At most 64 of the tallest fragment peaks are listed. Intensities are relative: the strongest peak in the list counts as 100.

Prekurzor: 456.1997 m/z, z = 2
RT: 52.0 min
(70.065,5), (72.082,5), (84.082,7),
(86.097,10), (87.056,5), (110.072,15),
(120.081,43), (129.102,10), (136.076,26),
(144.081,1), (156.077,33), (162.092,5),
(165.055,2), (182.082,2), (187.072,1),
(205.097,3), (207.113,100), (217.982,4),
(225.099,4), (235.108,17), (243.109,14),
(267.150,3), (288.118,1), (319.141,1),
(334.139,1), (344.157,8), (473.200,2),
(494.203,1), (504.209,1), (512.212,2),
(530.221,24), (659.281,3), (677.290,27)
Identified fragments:
m/z 110.072: immonium H
m/z 120.081: immonium F
m/z 156.077: y1
m/z 187.072: GE internal
m/z 205.097: FG internal
m/z 207.113: a2
m/z 225.099: y2-H2O
m/z 235.108: b2
m/z 243.109: y2
m/z 288.118: GET internal
m/z 334.139: FGE internal
m/z 344.157: y3
m/z 473.200: y4
m/z 512.212: y5-H2O
m/z 530.221: y5
m/z 659.281: y6-H2O
m/z 677.290: y6
Peptide matches:
1. SFFGETSH (very high)
PTMs: none; Molecular formula: C41H54N10O14; Monoisotopic mass: 910.3821 Da; Mass error: +3.0 ppm; Bond coverage: 6 of 7; Source protein: Matrin-3 (MATR3, P43243); Position in protein: 234-241; Neutral mass: 910.385 Da; Stretches of unproven order: S1-F2

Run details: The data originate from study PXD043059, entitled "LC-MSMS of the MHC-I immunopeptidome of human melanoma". Sample origin: Homo sapiens. Experimental condition: extract: MHC class I immunoprecipitated peptides. Was there a digestion step? No, the peptides were measured without protease treatment. Spectra were acquired on orbitrap.